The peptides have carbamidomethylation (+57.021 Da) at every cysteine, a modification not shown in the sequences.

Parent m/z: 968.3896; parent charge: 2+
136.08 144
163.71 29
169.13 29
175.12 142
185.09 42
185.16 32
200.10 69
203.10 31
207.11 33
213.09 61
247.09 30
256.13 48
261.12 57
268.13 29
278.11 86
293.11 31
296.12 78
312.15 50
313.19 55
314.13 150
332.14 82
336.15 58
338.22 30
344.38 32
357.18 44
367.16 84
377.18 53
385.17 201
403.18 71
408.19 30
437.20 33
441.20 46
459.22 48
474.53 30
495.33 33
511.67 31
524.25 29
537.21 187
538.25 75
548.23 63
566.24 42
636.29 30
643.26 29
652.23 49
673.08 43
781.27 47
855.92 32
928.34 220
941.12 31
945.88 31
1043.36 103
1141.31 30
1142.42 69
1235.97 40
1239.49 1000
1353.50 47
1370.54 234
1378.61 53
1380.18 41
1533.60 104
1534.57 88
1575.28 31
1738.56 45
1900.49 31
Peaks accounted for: 175.12 = y1; 377.18 = y3; 537.21 = y4; 652.23 = y5; 781.27 = y6; 928.34 = y7; 1043.36 = y8; 1239.49 = y10; 1370.54 = y11; 1533.60 = y12; 332.14 = b3; 403.18 = b4; 566.24 = b5; 1353.50 = y11-NH3; 213.09 = b2-H2O; 314.13 = b3-H2O; 385.17 = b4-H2O; 548.23 = b5-H2O; 203.10 = a2; 538.25 = a5; 312.15 = int. PVD; 336.15 = int. TAY; 437.20 = int. TTAY; 459.22 = int. PVDF; 136.08 = imm(Y)
Putative peptide: ETTAYMPVDFEDCSDR (0.99)
Modifications: only the fixed ones | Formula: C80H118N20O32S2 | Theoretical neutral mass: 1934.7662 Da | Precursor mass error: -0.8 ppm | Share of listed intensity explained: 67% | Source protein: BTB/POZ domain-containing protein KCTD19 (KCTD19, Q17RG1) | Precursor neutral mass: 1934.765 Da

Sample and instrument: Sample source (organism): Homo sapiens. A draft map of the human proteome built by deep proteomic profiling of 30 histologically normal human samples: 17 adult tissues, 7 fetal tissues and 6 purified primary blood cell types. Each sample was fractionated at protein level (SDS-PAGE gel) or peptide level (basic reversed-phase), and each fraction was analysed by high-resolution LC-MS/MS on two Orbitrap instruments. Conditions of this sample: clinical group: histologically normal; time: adult; material: testis; extract: basic reversed-phase peptide fractionation; method: basic reversed-phase fractionation, LTQ Orbitrap Elite; fraction: 22. The digestion used trypsin. How were the ions fragmented? By HCD.